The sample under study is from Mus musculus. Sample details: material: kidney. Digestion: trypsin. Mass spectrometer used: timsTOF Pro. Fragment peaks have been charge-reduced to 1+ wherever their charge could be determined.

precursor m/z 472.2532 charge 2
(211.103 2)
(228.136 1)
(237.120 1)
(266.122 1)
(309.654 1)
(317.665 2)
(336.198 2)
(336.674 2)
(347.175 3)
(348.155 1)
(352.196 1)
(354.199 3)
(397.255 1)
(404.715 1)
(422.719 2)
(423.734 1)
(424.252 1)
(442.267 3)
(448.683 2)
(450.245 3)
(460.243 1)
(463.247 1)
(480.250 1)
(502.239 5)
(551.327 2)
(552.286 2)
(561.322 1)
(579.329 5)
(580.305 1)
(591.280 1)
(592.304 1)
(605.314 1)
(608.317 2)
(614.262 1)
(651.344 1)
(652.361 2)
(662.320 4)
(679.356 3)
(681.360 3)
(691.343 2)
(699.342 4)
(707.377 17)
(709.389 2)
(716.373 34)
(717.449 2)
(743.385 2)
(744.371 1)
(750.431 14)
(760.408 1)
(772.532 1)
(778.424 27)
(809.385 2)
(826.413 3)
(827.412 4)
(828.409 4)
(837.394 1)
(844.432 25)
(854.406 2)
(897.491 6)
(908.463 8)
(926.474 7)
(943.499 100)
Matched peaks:
ion	m/z
y2	237.120
y4	502.239
y5	716.373
y6	844.432
y6 2+	422.719
b2	228.136
b3	442.267
b4	579.329
b5	707.377
b5 2+	354.199
b6	778.424
y3-H2O	347.175
y3-NH3	348.155
y5-NH3	699.342
y6-NH3	827.412
b3-H2O	424.252
b4-H2O	561.322
b6-H2O	760.408
a4	551.327
a6	750.431
precursor-H2O 2+	463.247
precursor	943.499
K[hydroxyisobutyryl]H internal	352.196
QK[hydroxyisobutyryl]HQ internal	608.317
y6-NH3 iso1	828.409
Top candidate: VQK[hydroxyisobutyryl]HQAF
Reliability: good, 90%
Not ruled out: none close
Modifications: hydroxyisobutyrylation on K3
Monoisotopic mass: 942.4923 Da
Protein: Spectrin alpha chain, non-erythrocytic 1 (Sptan1, P16546)
Position in protein: 611-617
Species: Mus musculus
Residues the ladder does not order: none